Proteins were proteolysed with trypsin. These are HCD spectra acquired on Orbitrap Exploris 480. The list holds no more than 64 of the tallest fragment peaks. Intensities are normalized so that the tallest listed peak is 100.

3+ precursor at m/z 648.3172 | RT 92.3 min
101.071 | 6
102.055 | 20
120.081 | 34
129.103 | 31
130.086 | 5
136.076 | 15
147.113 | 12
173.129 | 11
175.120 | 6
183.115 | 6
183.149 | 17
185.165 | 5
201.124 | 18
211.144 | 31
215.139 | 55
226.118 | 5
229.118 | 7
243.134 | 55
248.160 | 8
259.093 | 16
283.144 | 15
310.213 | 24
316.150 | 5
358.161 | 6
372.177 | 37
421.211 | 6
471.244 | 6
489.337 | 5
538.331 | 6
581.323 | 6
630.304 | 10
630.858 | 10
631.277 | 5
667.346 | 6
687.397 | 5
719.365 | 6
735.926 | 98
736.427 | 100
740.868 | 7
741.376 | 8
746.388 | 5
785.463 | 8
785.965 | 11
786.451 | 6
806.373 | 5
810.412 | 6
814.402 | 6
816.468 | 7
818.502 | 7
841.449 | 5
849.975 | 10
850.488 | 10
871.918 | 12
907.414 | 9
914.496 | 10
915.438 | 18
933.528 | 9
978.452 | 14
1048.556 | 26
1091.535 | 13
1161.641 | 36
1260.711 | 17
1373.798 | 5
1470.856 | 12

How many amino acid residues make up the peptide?
Peptide length = 17 residues.

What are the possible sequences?
LSDFFEILATSEDRDGK
Probability correct: 0.99

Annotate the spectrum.
ion	m/z
y1	147.113
y7	806.373
y8	907.414
y9	978.452
y10	1091.535
y13 2+	740.868
y14 2+	814.402
y15 2+	871.918
y16 2+	915.438
b2	201.124
b3	316.150
y1-H2O	129.103
y1-NH3	130.086
b2-H2O	183.115
a2	173.129
imm. E	102.055
imm. F	120.081
y13 2+ M+1	741.376

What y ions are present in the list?
y1, y7, y8, y9, y10, y13, y14, y15 and y16.